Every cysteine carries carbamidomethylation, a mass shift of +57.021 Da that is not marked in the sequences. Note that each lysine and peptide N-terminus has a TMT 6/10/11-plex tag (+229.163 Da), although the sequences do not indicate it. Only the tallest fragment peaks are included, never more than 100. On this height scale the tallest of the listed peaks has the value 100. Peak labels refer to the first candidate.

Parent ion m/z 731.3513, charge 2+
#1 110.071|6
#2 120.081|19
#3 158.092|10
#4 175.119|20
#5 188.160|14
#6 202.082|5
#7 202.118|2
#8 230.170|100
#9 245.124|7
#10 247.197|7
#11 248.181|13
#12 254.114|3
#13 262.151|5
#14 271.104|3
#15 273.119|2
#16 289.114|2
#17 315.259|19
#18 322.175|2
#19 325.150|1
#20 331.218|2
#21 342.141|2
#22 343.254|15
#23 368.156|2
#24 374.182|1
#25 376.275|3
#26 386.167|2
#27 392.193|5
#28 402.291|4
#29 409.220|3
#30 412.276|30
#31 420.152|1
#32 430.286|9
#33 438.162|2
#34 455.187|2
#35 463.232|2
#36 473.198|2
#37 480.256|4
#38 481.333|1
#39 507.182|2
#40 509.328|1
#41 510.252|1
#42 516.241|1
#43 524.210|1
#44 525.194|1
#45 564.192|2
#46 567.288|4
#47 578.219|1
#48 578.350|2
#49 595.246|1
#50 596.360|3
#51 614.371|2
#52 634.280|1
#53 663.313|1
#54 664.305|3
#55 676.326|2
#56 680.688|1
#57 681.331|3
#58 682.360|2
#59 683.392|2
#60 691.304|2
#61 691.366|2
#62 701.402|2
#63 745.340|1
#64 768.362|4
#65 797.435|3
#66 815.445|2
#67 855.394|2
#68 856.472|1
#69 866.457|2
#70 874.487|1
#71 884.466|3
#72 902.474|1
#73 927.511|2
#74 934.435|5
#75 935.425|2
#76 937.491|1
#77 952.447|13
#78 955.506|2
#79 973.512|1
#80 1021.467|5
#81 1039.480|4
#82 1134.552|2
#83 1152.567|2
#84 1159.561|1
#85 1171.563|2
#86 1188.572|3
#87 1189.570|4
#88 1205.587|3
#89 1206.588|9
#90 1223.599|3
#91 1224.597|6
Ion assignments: 120.081: immonium F; 158.092: y1-NH3; 175.119: y1; 202.082: int SN; 230.170: whole tag; 245.124: y2-NH3; 262.151: y2; 271.104: int SSN-H2O; 273.119: int NSA; 289.114: int SSN; 315.259: a1; 343.254: b1; 386.167: int PSSN; 392.193: y3-NH3; 409.220: y3; 412.276: b2-H3PO4; 463.232: y4-NH3; 473.198: int PSSNS; 480.256: y4; 509.328: b3-H3PO4; 510.252: b2; 567.288: y5; 596.360: b4-H3PO4; 664.305: y6-NH3; 676.326: b4-H2O; 681.331: y6; 682.360: precursor-H3PO4++; 683.392: b5-H3PO4; 768.362: y7; 797.435: b6-H3PO4; 855.394: y8; 884.466: b7-H3PO4; 934.435: y9-H2O; 935.425: y9-NH3; 952.447: y9; 955.506: b8-H3PO4; 1021.467: y10-H3PO4
Best match: LS[Phospho]PSSNSAFSR - 0.99
Elemental formula: C56[13C]4H98N16[15N]O23P
Monoisotopic mass: 1460.6864 Da
Explained intensity: 67%
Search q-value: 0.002
Taxon: Homo sapiens
Order not shown by the fragments: none

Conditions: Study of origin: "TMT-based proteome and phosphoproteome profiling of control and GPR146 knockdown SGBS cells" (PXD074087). Source species: Homo sapiens. The study asks how the orphan receptor GPR146 shapes protein abundance and phosphorylation signalling in human SGBS preadipocytes. Control and GPR146 knockdown cells (three replicates each) were multiplexed with TMT6plex and analysed as total proteome input and as TiO2-enriched phosphopeptides, each fractionated by high-pH reversed phase. Urea lysis, TCEP/chloroacetamide, Lys-C/trypsin digestion, HLB desalting; TiO2 phosphopeptide enrichment; TMT6plex labelling, pooling, high-pH RP fractionation; nLC1000 with 50 cm EasySpray C18, 70 min gradient, Orbitrap Fusion Lumos DDA positive mode, HCD. Conditions of this sample: strain: SGBS; material: preadipocyte cells; extract: TiO2-enriched phosphopeptides; multiplexed conditions: control and GPR146 knockdown, 3 replicates each. Proteins were subjected to digestion with trypsin. Fragmentation by HCD; spectra measured on Orbitrap Fusion Lumos.